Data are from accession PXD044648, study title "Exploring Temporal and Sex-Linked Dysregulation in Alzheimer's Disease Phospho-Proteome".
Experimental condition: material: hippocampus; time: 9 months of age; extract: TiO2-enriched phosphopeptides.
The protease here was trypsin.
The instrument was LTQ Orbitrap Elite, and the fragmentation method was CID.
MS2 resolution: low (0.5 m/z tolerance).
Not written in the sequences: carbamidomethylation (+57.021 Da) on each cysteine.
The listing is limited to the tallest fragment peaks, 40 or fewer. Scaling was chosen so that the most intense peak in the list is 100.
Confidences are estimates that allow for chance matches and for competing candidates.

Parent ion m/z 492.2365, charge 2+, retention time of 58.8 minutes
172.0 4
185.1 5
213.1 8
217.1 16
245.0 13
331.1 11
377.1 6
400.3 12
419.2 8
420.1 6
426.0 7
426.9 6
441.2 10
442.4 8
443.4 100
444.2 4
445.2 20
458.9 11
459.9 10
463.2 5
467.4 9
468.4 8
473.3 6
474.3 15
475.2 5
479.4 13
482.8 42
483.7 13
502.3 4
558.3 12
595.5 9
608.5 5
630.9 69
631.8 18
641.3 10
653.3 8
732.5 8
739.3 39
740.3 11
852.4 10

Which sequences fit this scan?
MLT(+79.97)INPSK
Assignment confidence: high

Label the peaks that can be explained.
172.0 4 ?
185.1 5 ?
213.1 8 ?
217.1 16 a2 or y2-17
245.0 13 b2
331.1 11 y3
377.1 6 ?
400.3 12 ?
419.2 8 ?
420.1 6 ?
426.0 7 b3
426.9 6 ?
441.2 10 b4-98
442.4 8 ?
443.4 100 precursor-98^2
444.2 4 ?
445.2 20 y4
458.9 11 ?
459.9 10 ?
463.2 5 ?
467.4 9 ?
468.4 8 ?
473.3 6 ?
474.3 15 ?
475.2 5 ?
479.4 13 ?
482.8 42 precursor-18^2
483.7 13 ?
502.3 4 ?
558.3 12 y5
595.5 9 ?
608.5 5 ?
630.9 69 ?
631.8 18 ?
641.3 10 y6-98
653.3 8 b5
732.5 8 ?
739.3 39 y6
740.3 11 y6+i
852.4 10 y7

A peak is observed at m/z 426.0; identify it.
You are looking at b3 at m/z 426.0, which corresponds to the first 3 residues (MLT), charge 1+.

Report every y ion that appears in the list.
y3, y4, y5, y6 and y7.

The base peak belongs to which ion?
The peak at m/z 443.4 is assigned to precursor-98^2, which represents the whole peptide after loss of phosphoric acid.

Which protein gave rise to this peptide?
Calcium/calmodulin-dependent protein kinase type II subunit alpha (Camk2a, P11798), residues 251 to 258.